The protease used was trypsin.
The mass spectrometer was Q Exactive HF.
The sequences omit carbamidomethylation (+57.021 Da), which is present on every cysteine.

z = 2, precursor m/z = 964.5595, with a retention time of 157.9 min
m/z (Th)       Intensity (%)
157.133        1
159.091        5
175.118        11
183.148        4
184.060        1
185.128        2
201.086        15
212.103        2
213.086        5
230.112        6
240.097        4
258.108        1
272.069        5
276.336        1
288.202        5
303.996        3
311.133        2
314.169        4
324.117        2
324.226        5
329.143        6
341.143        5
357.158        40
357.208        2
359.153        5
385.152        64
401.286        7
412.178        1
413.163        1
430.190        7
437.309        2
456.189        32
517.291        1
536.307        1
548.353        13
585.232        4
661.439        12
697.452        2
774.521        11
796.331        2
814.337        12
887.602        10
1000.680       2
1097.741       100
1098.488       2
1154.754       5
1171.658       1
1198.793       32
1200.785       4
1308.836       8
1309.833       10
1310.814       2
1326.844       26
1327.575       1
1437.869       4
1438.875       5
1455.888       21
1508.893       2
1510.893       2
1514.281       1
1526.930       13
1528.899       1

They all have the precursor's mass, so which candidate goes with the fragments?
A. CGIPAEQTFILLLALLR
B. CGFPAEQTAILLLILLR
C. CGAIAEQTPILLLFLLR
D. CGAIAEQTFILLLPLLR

C, that is, CGAIAEQTPILLLFLLR. Number of matched b and y ions: 3 for A, 3 for B, 13 for C and 8 for D.

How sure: 99%
Fragment ions:
internal AI-CO	157.133
y1	175.118
internal AI	185.128
internal AE	201.086
internal QT-H2O	212.103
internal QT	230.112
internal EQ-H2O	240.097
internal EQ	258.108
y2	288.202
internal AEQ-H2O	311.133
internal IAE	314.169
internal PIL	324.226
internal AEQ	329.143
internal EQT-H2O	341.143
internal EQT	359.153
y3	401.286
internal AEQT	430.190
internal PILL	437.309
y4	548.353
y5	661.439
y6	774.521
b8-NH3	814.337
y7	887.602
y8	1000.680
y9	1097.741
y10	1198.793
y11-H2O	1308.836
y11-H2O M+1	1309.833
y11	1326.844
y12-H2O	1437.869
y12-H2O M+1	1438.875
y12	1455.888
y13	1526.930